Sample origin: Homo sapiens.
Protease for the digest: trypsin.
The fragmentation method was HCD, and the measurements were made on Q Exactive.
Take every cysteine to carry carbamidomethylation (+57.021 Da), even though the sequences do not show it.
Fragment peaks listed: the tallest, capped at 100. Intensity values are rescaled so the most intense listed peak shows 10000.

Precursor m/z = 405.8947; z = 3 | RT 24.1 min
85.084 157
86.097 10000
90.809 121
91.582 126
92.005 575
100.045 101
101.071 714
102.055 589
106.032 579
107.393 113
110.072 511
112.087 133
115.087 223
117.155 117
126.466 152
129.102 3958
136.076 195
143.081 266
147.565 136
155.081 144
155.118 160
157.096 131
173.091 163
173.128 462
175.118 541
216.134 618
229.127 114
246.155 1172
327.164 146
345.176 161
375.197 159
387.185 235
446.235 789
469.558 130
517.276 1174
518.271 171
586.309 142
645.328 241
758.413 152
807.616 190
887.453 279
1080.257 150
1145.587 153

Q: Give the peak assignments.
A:
y1 +R	175.118
y2 +A	246.155
y3 +Q[Deamidated]	375.197
y4 +A	446.235
y5 +A	517.276
y6 +Q	645.328
y7 +L	758.413
y8 +E	887.453
y2-17	229.127
a2	173.128
AA-28 internal	115.087
AA internal	143.081
SK internal	216.134
SKE-18 internal	327.164
SKE internal	345.176
immonium L/I	86.097
immonium Q	101.071
immonium E	102.055
immonium R-17	112.087

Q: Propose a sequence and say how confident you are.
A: {"LSKELQAAQ[Deamidated]AR": "secure"}